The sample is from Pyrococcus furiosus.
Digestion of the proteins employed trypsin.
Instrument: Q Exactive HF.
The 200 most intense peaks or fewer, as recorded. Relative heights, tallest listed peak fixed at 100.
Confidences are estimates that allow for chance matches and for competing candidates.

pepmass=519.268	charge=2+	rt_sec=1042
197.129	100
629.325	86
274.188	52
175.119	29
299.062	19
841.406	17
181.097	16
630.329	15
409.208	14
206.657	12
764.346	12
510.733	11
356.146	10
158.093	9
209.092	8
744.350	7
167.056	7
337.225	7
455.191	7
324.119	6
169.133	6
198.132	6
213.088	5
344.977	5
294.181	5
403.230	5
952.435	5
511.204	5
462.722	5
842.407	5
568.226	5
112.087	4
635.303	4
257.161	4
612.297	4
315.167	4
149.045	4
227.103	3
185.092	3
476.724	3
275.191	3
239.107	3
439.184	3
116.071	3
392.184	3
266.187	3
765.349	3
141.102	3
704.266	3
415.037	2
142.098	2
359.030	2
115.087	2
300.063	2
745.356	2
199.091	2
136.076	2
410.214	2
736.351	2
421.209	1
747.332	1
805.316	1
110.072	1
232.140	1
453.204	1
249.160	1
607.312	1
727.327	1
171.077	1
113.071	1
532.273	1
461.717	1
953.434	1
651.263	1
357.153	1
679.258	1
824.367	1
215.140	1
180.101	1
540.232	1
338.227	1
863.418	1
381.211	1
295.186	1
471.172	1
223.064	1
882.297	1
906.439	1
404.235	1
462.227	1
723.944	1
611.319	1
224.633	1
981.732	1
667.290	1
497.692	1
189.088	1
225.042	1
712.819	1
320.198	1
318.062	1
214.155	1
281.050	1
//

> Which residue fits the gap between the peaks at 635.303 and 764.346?
Subtraction gives 129.043, which matches the residue mass of glutamate (E) (129.043).

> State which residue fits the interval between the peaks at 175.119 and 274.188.
A difference of 99.069 is observed; it matches valine (V), residue mass 99.068.

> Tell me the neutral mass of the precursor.
It is 1036.521 Da, since (m/z − 1.00728) × 2 gives that value.

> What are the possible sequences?
1. DLYKDEVR	very likely, 90%

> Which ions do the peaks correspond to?
629.325,y5-NH3
274.188,y2
175.119,y1
630.329,y5-NH3 M+1
764.346,b6
158.093,y1-NH3
403.230,y3
112.087,imm. R-NH3
635.303,b5
257.161,y2-NH3
315.167,y5-NH3^2
275.191,y2 M+1
392.184,b3
765.349,b6 M+1
136.076,imm. Y
736.351,a6
607.312,a5
863.418,b7
404.235,y3 M+1

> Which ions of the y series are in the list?
y1, y2 and y3.

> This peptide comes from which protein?
GMP synthase [glutamine-hydrolyzing] subunit B (guaAB, Q8U0R8), residues 168 to 175.